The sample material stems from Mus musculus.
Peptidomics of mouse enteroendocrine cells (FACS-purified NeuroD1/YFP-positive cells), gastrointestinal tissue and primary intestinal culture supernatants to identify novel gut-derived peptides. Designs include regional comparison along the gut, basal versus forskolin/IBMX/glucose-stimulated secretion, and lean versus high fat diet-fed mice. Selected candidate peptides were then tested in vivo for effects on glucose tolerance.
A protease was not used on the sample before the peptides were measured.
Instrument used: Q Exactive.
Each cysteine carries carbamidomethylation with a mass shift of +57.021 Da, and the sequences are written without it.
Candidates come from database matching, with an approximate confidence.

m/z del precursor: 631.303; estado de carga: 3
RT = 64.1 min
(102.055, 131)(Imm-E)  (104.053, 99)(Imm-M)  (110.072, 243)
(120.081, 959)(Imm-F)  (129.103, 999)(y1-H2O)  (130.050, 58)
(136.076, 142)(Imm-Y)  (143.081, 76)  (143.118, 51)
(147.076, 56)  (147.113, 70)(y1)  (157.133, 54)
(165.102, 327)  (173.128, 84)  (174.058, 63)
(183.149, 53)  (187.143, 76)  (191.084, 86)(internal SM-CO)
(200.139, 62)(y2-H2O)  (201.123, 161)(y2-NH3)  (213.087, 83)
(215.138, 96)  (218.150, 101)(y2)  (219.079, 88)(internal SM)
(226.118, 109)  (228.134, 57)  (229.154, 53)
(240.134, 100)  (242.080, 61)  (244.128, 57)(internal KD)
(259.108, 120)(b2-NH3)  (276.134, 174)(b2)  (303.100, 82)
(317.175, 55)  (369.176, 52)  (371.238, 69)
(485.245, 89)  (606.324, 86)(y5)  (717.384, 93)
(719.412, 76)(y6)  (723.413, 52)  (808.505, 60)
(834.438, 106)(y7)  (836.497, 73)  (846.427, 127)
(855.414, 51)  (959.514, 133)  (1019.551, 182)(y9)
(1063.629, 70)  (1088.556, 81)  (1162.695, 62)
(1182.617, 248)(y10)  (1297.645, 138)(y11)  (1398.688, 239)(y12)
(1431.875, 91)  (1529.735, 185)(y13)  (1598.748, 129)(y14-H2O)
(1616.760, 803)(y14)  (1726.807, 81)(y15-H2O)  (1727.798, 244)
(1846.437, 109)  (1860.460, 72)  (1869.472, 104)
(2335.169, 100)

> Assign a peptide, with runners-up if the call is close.
FQSMTDYGKDLMEKAK - 0.99

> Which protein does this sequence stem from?
Apolipoprotein A-II (Apoa2, P09813), residues 38 to 53.

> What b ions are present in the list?
b2.

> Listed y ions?
y1, y2, y5, y6, y7, y9, y10, y11, y12, y13 and y14.